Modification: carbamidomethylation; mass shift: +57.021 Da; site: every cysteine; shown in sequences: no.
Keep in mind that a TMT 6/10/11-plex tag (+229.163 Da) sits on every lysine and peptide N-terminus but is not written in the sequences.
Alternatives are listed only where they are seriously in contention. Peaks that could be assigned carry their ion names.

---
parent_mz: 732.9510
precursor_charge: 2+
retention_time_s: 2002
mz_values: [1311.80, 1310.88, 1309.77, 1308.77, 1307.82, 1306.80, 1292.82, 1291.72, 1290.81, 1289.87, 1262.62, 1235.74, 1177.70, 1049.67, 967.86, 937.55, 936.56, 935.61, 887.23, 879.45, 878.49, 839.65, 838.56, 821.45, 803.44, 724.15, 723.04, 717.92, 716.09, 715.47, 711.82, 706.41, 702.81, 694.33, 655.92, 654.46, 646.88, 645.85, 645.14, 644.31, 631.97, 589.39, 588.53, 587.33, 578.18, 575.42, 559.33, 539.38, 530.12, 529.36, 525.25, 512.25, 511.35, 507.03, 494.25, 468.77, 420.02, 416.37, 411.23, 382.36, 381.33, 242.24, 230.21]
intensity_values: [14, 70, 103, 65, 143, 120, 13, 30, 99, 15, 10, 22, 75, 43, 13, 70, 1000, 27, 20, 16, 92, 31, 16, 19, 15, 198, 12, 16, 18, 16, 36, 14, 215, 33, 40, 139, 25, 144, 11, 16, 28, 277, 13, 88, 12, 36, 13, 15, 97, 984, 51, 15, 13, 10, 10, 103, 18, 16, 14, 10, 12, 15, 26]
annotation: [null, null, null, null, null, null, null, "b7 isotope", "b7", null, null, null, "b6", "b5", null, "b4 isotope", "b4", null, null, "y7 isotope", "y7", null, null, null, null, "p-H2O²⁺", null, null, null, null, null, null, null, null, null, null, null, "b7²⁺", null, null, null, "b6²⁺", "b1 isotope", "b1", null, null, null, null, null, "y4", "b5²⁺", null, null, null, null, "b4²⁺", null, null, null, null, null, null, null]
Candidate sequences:
* KFSDIQIR, 99%
PTMs: only the fixed ones
Calculated monoisotopic mass: 1463.8866 Da
Mass error: +0.6 ppm
Share of listed intensity explained: 66%
Cleavages seen: 5 of 7
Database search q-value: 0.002
Protein: C-1-tetrahydrofolate synthase, cytoplasmic (Mthfd1, Q922D8)
Protein positions: 488-495
Order taken from the database: F2-D4

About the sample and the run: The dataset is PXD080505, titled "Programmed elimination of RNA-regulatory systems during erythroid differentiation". Species in the dataset: Homo sapiens and Mus musculus. Sample conditions: material: sorted blood reticulocytes; method: TMT multiplexed, SPS-MS3 with FAIMS; fraction: BPRP fraction 04. Enzymatic digestion was performed using trypsin. Spectra were acquired by CID fragmentation. MS2 resolution: low (0.5 m/z tolerance).